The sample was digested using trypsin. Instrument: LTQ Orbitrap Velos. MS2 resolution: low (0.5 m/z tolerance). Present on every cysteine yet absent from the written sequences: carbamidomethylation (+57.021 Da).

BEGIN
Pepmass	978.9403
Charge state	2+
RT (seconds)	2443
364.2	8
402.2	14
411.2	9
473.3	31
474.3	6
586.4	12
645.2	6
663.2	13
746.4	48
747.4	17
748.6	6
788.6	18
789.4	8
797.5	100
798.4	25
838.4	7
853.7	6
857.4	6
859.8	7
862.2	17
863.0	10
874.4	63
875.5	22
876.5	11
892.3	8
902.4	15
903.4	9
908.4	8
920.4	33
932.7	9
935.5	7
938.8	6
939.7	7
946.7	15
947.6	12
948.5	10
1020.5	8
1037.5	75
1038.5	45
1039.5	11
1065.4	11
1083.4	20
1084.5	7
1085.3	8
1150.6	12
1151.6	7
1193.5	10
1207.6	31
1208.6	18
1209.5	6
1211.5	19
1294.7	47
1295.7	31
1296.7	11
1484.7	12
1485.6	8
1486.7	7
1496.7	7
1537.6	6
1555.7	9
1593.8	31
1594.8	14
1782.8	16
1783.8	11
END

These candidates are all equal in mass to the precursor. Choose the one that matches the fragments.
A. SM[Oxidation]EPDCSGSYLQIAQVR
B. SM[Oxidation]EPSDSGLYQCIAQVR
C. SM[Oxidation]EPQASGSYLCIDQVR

SM[Oxidation]EPSDSGLYQCIAQVR (B). The matched b and y ions number 13 for A, 23 for B and 12 for C.

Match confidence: very high
Fragment matches:
ion	m/z
y3	402.2
y4	473.3
y5	586.4
y6	746.4
y7	874.4
y8	1037.5
y9	1150.6
y10	1207.6
y11	1294.7
y13	1496.7
y14	1593.8
y14(2+)	797.5
y15(2+)	862.2
y16(2+)	935.5
b3	364.2
b6	663.2
b9	920.4
b10	1083.4
b11	1211.5
b13	1484.7
b14	1555.7
b16	1782.8
y7-NH3	857.4
y8-NH3	1020.5
y14-H2O(2+)	788.6
b6-H2O	645.2
b9-H2O	902.4
b10-H2O	1065.4
b11-H2O	1193.5
b14-H2O	1537.6
a9	892.3
y4+i	474.3
y6+i	747.4
y7+i	875.5
b9-H2O+i	903.4
y8+i	1038.5
b10+i	1084.5
y9+i	1151.6
y10+i	1208.6
y11+i	1295.7
b13+i	1485.6
y14+i	1594.8
b16+i	1783.8